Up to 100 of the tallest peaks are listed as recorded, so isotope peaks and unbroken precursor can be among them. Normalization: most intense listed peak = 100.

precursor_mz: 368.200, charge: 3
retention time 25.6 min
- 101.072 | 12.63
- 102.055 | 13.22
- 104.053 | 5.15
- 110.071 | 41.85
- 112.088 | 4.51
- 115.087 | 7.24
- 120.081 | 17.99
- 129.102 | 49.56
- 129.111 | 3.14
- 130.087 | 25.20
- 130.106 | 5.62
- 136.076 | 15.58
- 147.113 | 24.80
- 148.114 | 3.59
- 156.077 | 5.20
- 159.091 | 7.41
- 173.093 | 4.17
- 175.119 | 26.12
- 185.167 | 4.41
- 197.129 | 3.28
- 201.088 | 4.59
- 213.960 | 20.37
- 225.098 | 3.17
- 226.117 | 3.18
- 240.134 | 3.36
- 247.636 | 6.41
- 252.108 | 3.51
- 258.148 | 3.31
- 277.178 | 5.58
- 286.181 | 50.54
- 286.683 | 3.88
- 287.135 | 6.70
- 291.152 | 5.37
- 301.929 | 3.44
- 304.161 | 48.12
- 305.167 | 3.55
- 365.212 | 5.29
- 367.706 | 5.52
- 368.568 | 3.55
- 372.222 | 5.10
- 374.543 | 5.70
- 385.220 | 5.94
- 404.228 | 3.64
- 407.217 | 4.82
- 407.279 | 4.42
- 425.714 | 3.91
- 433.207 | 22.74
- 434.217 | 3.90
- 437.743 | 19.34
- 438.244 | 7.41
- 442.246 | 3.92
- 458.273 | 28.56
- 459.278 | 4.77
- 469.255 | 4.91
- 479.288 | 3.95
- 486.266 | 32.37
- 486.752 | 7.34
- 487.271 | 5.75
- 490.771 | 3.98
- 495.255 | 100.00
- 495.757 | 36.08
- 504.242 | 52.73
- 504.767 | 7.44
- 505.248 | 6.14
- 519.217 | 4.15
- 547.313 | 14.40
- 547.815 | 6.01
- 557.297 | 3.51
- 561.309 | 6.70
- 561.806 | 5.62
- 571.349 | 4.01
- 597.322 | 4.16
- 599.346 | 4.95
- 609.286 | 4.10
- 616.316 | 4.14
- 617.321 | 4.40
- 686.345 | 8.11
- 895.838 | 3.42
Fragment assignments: y1 at 175.119 | y2 at 304.161 | y3 at 433.207 | y4 at 504.242 | y5 at 617.321 | y7(2+) at 437.743 | y8(2+) at 495.255 | b3 at 385.220 | b4 at 486.266 | b5 at 599.346 | y2-NH3 at 287.135 | a4 at 458.273 | Imm-E at 102.055 | Imm-R-NH3 at 112.088 | y2 isotope at 305.167 | y7(2+) isotope at 438.244 | a4 isotope at 459.278 | b4 isotope at 487.271 | y8(2+) isotope at 495.757 | y4 isotope at 505.248
First choice: LDRTIAEER
Certainty: 99%
Share of listed intensity explained: 46%
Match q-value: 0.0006
Residues the ladder does not order: none

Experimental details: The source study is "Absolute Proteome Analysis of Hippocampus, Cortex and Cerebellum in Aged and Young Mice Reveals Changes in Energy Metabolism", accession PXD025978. Species: Mus musculus. Conditions of this sample: strain: C57BL/10J; extract: SDS lysate, MED FASP LysC and trypsin digest. The enzyme used for digestion was trypsin. The instrument in this experiment was Q Exactive HF; ions were fragmented by HCD.